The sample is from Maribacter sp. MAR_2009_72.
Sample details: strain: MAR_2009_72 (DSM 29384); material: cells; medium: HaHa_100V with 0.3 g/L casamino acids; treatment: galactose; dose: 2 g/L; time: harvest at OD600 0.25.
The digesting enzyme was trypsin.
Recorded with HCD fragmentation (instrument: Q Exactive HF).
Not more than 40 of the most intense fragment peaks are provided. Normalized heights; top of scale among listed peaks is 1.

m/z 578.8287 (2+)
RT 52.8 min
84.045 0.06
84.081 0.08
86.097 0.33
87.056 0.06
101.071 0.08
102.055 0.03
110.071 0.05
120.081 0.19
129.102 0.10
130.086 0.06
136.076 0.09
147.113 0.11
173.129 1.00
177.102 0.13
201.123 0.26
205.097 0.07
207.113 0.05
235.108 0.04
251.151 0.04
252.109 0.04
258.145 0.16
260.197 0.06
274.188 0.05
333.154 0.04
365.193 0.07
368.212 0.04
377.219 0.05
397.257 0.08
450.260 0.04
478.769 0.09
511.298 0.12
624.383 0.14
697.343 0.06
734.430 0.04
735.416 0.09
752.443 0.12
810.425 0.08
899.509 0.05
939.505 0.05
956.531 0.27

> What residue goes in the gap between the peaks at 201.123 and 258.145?
Observed difference: 57.022. Matching residue: glycine (G). Residue mass: 57.021.

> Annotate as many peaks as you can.
imm Q-NH3	84.045
imm K-NH3	84.081
imm L/I	86.097
imm N	87.056
imm Q	101.071
imm H	110.071
imm F	120.081
y1-H2O	129.102
y1-NH3	130.086
y1	147.113
a2	173.129
internal-GF-CO	177.102
b2	201.123
internal-GF	205.097
internal-HI	251.151
internal-NH	252.109
b3	258.145
y2	260.197
internal-GFQ	333.154
internal-INH	365.193
y6-NH3^2	368.212
y3	397.257
y7^2	450.260
y8^2	478.769
y4	511.298
y5	624.383
y6-NH3	735.416
y6	752.443
y7	899.509
y8-NH3	939.505
y8	956.531

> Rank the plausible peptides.
- SLGFQINHIK, 99%